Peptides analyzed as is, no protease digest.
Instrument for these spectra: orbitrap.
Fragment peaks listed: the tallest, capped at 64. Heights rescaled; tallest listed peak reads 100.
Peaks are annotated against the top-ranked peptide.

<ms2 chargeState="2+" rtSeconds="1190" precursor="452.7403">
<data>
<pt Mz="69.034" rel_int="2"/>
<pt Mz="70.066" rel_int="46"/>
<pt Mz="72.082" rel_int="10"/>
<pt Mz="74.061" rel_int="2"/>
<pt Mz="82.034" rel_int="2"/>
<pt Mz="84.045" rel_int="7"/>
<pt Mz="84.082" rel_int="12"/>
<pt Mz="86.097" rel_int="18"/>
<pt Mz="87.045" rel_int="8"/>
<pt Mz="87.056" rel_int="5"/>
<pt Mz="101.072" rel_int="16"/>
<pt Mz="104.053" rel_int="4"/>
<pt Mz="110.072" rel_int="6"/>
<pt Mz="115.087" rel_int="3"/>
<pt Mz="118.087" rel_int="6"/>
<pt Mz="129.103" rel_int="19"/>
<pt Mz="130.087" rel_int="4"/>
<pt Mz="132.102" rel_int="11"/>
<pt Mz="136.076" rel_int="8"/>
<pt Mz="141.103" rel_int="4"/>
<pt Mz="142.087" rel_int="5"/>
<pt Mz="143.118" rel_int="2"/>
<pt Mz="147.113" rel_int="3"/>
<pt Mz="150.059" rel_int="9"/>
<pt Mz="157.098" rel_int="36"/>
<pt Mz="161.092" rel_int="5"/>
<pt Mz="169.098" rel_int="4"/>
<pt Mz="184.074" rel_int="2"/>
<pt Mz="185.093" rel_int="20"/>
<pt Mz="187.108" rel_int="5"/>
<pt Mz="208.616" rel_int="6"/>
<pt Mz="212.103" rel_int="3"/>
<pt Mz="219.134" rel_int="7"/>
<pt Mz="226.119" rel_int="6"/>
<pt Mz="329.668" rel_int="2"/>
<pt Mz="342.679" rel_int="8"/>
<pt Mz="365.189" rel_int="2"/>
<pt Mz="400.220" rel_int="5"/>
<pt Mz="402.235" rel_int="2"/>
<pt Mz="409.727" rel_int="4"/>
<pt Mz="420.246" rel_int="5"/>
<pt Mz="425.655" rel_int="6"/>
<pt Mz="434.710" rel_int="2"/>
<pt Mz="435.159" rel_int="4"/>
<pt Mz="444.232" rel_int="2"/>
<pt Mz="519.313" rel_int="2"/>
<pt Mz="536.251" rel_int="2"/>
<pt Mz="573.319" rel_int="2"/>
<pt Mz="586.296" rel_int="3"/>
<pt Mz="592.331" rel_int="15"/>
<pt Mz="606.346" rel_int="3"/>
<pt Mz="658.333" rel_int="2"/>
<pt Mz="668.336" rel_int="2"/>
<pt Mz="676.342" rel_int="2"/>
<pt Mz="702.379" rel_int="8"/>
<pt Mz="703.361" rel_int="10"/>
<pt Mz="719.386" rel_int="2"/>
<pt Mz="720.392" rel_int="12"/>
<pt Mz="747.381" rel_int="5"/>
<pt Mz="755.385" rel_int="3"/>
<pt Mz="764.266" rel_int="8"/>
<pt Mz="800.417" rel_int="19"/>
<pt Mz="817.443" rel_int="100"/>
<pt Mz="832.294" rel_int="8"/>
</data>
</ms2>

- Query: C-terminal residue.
  Valine, V.

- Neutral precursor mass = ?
  903.466 Da, calculated as (m/z − 1.00728) × 2.

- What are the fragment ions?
  - imm P, 70.066
- imm V, 72.082
- imm K-NH3, 84.082
- imm N, 87.056
- y1, 118.087
- a2, 157.098
- b2, 185.093
- y2-H2O, 187.108
- internal PN, 212.103
- y8-H2O(2+), 400.220
- y4-H2O, 402.235
- y4, 420.246
- prec-NH3(2+), 444.232
- y5, 519.313
- y6, 606.346
- y7-H2O, 702.379
- y7-NH3, 703.361
- y7, 720.392
- y8-NH3, 800.417
- y8, 817.443

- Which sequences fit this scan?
  SPNSVKSSV, 0.99

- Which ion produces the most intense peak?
  m/z 817.443 is assigned as y8, that is, the last 8 residues (PNSVKSSV), charge 1+.

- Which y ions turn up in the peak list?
  y1, y4, y5, y6, y7 and y8.

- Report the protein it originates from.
  BTB/POZ domain-containing protein 8 (BTBD8, Q5XKL5), residues 866 to 874.